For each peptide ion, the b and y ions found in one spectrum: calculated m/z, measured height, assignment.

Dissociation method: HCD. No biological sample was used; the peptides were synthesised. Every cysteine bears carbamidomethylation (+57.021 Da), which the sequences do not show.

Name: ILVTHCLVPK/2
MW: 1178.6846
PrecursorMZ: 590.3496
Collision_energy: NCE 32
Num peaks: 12
147.113 53 y1+
227.175 100 b2+
244.166 99 y2+
477.266 33 y8++
533.807 14 y9++
616.349 10 y5+
724.381 11 b6+
753.408 13 y6+
837.465 14 b7+
854.455 35 y7+
936.534 24 b8+
953.524 28 y8+

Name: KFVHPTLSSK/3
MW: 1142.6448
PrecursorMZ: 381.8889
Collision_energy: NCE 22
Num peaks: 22
147.113 5 y1+
234.145 6 y2+
256.653 7 b4++
276.171 1 b2+
305.179 1 b5++
316.684 100 y6++
321.177 4 y3+
355.703 2 b6++
385.214 17 y7++
412.245 1 b7++
434.261 9 y4+
434.748 6 y8++
455.761 2 b8++
499.277 8 b9++
508.282 36 y9++
512.298 23 b4+
535.309 9 y5+
632.361 16 y6+
710.398 1 b6+
769.420 2 y7+
823.482 1 b7+
910.515 1 b8+

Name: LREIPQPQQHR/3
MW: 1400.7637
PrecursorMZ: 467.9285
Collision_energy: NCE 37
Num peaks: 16
156.593 1 y2++
175.119 29 y1+
256.663 1 b4++
270.192 6 b2+
305.190 11 b5++
312.178 9 y2+
333.178 9 y5++
399.235 37 b3+
440.236 21 y3+
481.775 1 b8++
512.319 100 b4+
568.295 17 y4+
665.348 64 y5+
737.430 15 b6+
793.406 2 y6+
890.459 1 y7+

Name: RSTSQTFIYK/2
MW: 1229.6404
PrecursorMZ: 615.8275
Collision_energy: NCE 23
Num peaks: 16
147.113 32 y1+
310.176 81 y2+
331.167 3 b6++
345.188 1 b3+
404.701 11 b7++
423.260 13 y3+
461.243 16 b8++
542.775 4 b9++
560.279 5 b5+
570.329 5 y4+
661.326 14 b6+
671.376 2 y5+
808.395 39 b7+
921.479 100 b8+
1074.547 4 y9+
1084.542 41 b9+

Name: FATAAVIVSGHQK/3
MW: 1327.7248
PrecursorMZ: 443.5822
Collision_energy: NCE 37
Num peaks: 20
147.113 6 y1+
206.619 2 y3++
219.113 36 b2+
275.171 26 y2+
278.646 5 y5++
320.160 11 b3+
328.180 5 y6++
384.722 3 y7++
391.198 10 b4+
412.230 35 y3+
462.235 21 b5+
469.252 32 y4+
469.775 1 y9++
556.284 100 y5+
561.303 6 b6+
655.352 74 y6+
768.436 43 y7+
867.505 11 y8+
938.542 8 y9+
1009.579 1 y10+

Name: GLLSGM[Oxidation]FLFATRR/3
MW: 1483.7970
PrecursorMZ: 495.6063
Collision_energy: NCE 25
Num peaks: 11
171.113 14 b2+
175.119 1 y1+
284.197 6 b3+
325.690 1 y5++
371.229 2 b4+
382.232 1 y6++
455.767 1 y7++
529.284 1 y8++
557.795 23 y9++
601.311 100 y10++
657.853 99 y11++